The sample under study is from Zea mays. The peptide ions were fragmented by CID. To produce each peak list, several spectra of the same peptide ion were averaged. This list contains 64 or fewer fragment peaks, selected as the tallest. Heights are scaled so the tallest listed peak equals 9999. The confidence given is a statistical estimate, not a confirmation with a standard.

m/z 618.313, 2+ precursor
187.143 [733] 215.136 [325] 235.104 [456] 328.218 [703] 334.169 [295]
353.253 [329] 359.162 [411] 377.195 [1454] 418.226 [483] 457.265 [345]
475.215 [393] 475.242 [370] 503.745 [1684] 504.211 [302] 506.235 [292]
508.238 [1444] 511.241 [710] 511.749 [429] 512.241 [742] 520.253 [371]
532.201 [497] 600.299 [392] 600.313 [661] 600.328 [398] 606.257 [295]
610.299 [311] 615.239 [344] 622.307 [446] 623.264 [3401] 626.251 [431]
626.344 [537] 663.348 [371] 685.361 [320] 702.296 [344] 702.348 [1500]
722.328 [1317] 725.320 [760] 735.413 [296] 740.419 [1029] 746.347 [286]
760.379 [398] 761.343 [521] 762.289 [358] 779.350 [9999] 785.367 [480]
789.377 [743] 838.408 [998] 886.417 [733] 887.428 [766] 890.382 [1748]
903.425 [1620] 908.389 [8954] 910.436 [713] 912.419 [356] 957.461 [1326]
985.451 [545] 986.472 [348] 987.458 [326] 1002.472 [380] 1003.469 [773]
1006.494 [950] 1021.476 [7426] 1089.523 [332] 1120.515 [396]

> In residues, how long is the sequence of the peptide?
Residue count: 11.

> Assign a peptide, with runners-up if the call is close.
TLLEGVDMTEK (99%)

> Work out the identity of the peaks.
187.143	a2
215.136	b2
328.218	b3
377.195	y3
457.265	b4
508.238	y4
511.241	y9²⁺
511.749	y9²⁺+i
623.264	y5
722.328	y6
761.343	y7-H2O
779.350	y7
890.382	y8-H2O
908.389	y8
1003.469	y9-H2O
1021.476	y9

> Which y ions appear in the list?
y3, y4, y5, y6, y7, y8 and y9.

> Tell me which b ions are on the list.
b2, b3 and b4.

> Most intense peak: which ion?
It is y7 at m/z 779.350: the last 7 residues (GVDMTEK), charge 1+.

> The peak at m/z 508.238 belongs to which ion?
For m/z 508.238, the assignment is y4: the last 4 residues (MTEK), charge 1+.